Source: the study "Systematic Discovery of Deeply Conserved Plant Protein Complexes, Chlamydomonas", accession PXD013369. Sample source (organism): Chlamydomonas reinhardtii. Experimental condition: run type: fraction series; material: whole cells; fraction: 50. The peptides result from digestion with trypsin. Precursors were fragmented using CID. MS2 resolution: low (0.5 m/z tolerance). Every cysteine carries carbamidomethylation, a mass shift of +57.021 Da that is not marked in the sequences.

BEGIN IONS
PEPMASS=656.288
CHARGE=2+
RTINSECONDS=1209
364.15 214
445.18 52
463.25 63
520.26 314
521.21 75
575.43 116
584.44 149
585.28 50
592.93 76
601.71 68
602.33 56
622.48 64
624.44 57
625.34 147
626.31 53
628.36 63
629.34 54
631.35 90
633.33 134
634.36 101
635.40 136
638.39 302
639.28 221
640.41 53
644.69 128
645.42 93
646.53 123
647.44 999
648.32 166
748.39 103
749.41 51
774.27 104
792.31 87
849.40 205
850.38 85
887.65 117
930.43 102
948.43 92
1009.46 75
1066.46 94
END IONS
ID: SGTGCTDIGVCGK (0.99)
Formula: C50H86N16O21S2; Share of listed intensity explained: 56%; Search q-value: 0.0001; Neutral mass: 1310.561 Da; Order taken from the database: S1-G2, G9-V10, C11-K13
Peak assignments:
364.15: y3
520.26: y5
521.21: y5 isotope
575.43: y11-H2O²⁺
584.44: y11²⁺
633.33: y6
647.44: precursor-H2O²⁺
748.39: y7
749.41: y7 isotope
774.27: b8-H2O
792.31: b8
849.40: y8
850.38: y8 isotope
930.43: b10-H2O
948.43: b10
1009.46: y9
1066.46: y10